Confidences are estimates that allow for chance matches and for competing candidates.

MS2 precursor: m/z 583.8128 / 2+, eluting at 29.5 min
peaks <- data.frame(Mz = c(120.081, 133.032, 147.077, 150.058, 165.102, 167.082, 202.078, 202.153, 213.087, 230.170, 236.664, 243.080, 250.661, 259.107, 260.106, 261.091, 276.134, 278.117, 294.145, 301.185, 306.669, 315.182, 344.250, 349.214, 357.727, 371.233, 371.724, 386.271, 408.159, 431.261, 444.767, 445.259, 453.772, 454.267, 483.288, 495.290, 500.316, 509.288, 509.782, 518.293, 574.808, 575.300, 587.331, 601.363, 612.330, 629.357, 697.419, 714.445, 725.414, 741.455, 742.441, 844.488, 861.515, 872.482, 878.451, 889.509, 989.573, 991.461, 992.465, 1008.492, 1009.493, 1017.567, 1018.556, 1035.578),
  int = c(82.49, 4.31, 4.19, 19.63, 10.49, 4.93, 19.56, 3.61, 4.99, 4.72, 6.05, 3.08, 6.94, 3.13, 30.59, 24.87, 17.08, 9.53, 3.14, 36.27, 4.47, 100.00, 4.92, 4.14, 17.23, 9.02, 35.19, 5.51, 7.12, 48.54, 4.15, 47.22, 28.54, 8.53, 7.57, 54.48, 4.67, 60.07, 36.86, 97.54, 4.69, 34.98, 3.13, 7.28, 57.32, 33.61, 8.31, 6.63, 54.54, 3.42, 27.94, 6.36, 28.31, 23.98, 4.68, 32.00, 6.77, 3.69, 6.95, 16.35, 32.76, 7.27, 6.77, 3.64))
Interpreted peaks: 150.06 (y1+ +M), 278.12 (y2+ +Q), 386.27 (b1+ +(+229.16)-R), 500.32 (b2+ +N), 629.36 (b3+ +E), 742.44 (b4+ +I), 371.72 (b4++), 889.51 (b5+ +F), 445.26 (b5++), 1017.57 (b6+ +Q), 509.29 (b6++), 260.11 (y2-H2O+), 261.09 (y2-NH3+), 408.16 (y3-NH3+), 483.29 (b2-NH3+), 612.33 (b3-NH3+), 725.41 (b4-NH3+), 872.48 (b5-NH3+), 601.36 (a3+), 714.45 (a4+), 861.52 (a5+), 989.57 (a6+), 574.81 (precursor-H2O++), 575.30 (precursor-NH3++), 276.13 (internal FQ), 120.08 (imm F), 230.17 (whole tag)
Leading candidate: (+229.16)-RNEIFQM - 0.99
Modified residues: a TMT 6/10/11-plex tag on the N-terminus; Share of listed intensity explained: 52%; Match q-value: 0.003; Cleavage: one end was not made by the enzyme; Residues the ladder does not order: none

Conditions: This sample is of Chryseobacterium sp. P567 origin. A doxycycline-degrading bacterium, Chryseobacterium sp. WX1, was studied to understand the molecular basis of doxycycline degradation. Cells were grown in triplicate in degradation medium with or without doxycycline (50 mg/L) for 24 h, and proteomes were compared by TMT-labelled quantitative proteomics, with the pooled TMT sample fractionated into 14 runs. The sample: strain: WX1; material: cells; time: 24 h; medium: doxycycline degradation medium. The protease here was trypsin. Which instrument and fragmentation? Orbitrap Exploris 480 and HCD.